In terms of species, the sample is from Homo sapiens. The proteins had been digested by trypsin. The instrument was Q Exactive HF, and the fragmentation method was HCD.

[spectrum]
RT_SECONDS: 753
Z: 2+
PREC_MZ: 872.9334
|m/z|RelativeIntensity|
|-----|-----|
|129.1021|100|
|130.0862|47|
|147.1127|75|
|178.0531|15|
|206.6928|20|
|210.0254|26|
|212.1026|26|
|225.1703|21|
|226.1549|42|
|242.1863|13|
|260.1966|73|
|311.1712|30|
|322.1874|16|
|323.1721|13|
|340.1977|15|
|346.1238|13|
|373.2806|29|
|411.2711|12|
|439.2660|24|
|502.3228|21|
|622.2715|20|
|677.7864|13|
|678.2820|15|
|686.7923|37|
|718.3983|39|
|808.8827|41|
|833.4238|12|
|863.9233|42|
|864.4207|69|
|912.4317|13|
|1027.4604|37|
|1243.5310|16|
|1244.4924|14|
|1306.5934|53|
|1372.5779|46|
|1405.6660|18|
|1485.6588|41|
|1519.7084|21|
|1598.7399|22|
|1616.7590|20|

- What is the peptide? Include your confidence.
  KPNVGC[Carbamidomethyl]QQDSEELLK
Certainty: almost certain

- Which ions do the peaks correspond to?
  - y1, 147.1127
- y2, 260.1966
- y3, 373.2806
- y4, 502.3228
- y6, 718.3983
- y7, 833.4238
- y11, 1306.5934
- y12, 1405.6660
- y13, 1519.7084
- y14, 1616.7590
- y14^2, 808.8827
- b2, 226.1549
- b3, 340.1977
- b4, 439.2660
- b8, 912.4317
- b9, 1027.4604
- b11, 1243.5310
- b11^2, 622.2715
- b12, 1372.5779
- b12^2, 686.7923
- b13, 1485.6588
- b14, 1598.7399
- y1-H2O, 129.1021
- y1-NH3, 130.0862
- y2-H2O, 242.1863
- b3-H2O, 322.1874
- b3-NH3, 323.1721
- b12-H2O^2, 677.7864
- b12-NH3^2, 678.2820
- a4, 411.2711
- precursor-H2O^2, 863.9233
- precursor-NH3^2, 864.4207
- internal PN, 212.1026
- internal PNV, 311.1712
- internal SEE, 346.1238

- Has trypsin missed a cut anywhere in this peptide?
  Zero missed sites.

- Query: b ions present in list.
  b2, b3, b4, b8, b9, b11, b12, b13 and b14.